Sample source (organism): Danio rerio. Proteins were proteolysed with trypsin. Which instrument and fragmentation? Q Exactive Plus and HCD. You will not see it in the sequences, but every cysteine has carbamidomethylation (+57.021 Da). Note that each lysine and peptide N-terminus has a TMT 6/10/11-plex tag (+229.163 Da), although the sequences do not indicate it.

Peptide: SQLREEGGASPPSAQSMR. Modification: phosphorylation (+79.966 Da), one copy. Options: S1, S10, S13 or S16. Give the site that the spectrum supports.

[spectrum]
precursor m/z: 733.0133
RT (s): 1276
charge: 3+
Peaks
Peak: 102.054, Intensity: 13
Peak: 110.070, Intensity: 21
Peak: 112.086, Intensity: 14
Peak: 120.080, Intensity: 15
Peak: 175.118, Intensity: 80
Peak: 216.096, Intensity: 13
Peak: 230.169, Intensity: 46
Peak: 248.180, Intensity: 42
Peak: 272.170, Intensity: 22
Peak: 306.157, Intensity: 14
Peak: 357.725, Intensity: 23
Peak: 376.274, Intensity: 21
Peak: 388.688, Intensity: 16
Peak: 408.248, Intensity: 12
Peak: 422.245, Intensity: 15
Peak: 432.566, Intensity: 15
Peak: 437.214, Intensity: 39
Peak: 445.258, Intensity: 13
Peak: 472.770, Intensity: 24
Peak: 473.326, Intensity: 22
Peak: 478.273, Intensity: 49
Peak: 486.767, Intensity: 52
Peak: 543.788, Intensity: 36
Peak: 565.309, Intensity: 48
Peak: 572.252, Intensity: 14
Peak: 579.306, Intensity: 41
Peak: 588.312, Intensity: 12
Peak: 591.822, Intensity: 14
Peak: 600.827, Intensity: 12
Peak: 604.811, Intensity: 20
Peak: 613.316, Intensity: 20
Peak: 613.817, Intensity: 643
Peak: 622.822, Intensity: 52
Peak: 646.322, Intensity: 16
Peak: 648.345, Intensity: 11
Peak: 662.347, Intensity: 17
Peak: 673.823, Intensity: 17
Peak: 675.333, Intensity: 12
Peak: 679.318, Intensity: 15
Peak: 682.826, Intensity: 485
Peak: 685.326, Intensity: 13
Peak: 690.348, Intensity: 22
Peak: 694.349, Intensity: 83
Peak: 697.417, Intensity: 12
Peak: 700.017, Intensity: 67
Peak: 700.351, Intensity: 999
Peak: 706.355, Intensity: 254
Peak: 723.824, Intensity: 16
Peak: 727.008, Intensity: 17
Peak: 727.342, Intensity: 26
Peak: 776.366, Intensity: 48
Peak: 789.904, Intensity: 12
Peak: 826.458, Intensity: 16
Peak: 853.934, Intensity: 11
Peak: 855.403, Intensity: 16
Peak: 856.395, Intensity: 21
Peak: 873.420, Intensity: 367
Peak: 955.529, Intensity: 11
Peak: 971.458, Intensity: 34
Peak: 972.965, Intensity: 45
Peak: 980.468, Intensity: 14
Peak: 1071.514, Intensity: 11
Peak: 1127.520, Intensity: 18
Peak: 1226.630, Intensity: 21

A fit to y8(2+) at 437.214, y7 at 776.366 and y8 at 873.420 is obtained with S10 and not with S13. The signal assigned to y8(2+) at 437.214, y7 at 776.366 and y8 at 873.420 is compatible with S10 and not with S16. Ion evidence (b6(2+) at 486.767, b8(2+) at 543.788 and b9(2+) at 579.306) fits S10, not S1. The site turns out to be S10: SQLREEGGAS(+79.97)PPSAQSMR.

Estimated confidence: 99%
Fragment annotation:
  175.118 y1
  306.157 y2
  679.318 y6
  776.366 y7
  388.688 y7(2+)
  873.420 y8
  437.214 y8(2+)
  445.258 b2
  357.725 b4(2+)
  422.245 b5(2+)
  486.767 b6(2+)
  543.788 b8(2+)
  579.306 b9(2+)
  855.403 y8-18
  856.395 y8-17
  1127.520 y12-98
  697.417 b4-17
  826.458 b5-17
  1226.630 b10-98
  613.817 b10-98(2+)
  662.347 b11-98(2+)
  789.904 b14-98(2+)
  853.934 b15-98(2+)
  700.351 p-98(3+)
  727.008 p-18(3+)
  727.342 p-17(3+)
  216.096 QS internal
  102.054 imm. E
  112.086 imm. R-17
  230.169 tag ion